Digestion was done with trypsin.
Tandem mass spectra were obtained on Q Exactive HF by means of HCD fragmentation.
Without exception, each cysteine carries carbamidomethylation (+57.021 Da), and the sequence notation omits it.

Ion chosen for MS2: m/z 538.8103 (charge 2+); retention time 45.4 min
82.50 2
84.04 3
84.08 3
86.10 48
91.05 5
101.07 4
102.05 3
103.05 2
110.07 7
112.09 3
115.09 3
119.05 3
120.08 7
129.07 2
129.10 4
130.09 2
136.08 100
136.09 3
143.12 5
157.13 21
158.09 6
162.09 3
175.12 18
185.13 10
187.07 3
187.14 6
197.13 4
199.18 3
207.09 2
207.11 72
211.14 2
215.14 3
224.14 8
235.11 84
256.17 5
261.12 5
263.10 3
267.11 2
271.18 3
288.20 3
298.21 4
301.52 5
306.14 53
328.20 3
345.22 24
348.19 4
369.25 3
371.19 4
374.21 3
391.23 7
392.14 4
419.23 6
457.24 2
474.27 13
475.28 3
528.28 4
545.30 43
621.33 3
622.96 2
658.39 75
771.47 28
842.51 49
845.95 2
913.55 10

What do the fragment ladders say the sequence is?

The precursor appears at m/z 538.8103 with charge 2+; its neutral mass is 1075.606 Da.

y ladder, read from the C-terminal end, beginning with water plus a proton (19.018):
y1 175.12: +156.10 = R
y2 288.20: +113.08 = L/I
y3 345.22: +57.02 = G
y4 474.27: +129.05 = E
y5 545.30: +71.03 = A
y6 658.39: +113.09 = L/I
y7 771.47: +113.08 = L/I
y8 842.51: +71.04 = A
y9 913.55: +71.04 = A
How far from the last y ion to MH+? 163.06 = Y

Series: b; read from: N-terminus; start: a proton (1.007):
b2 235.11: +234.10 = a mass that would fit A + Y, or F + S, or H + P
b3 306.14: +71.03 = A
b4 419.23: +113.09 = L/I

The spectrum is assigned to YAAILAEGLR, calculated mass 1075.603 Da. Telling L from I takes more than these masses.

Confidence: confident, 99%
Labelled peaks: 175.12 y1; 288.20 y2; 345.22 y3; 474.27 y4; 545.30 y5; 658.39 y6; 771.47 y7; 842.51 y8; 913.55 y9; 235.11 b2; 306.14 b3; 419.23 b4; 158.09 y1-NH3; 271.18 y2-NH3; 328.20 y3-NH3; 457.24 y4-NH3; 528.28 y5-NH3; 207.11 a2; 391.23 a4; 157.13 internal-AI-CO; 185.13 internal-AI; 187.07 internal-EG; 256.17 internal-AAI; 298.21 internal-AIL; 369.25 internal-AAIL; 371.19 internal-LAEG; 84.04 imm. E-H2O; 86.10 imm. L/I; 102.05 imm. E; 112.09 imm. R-NH3; 136.08 imm. Y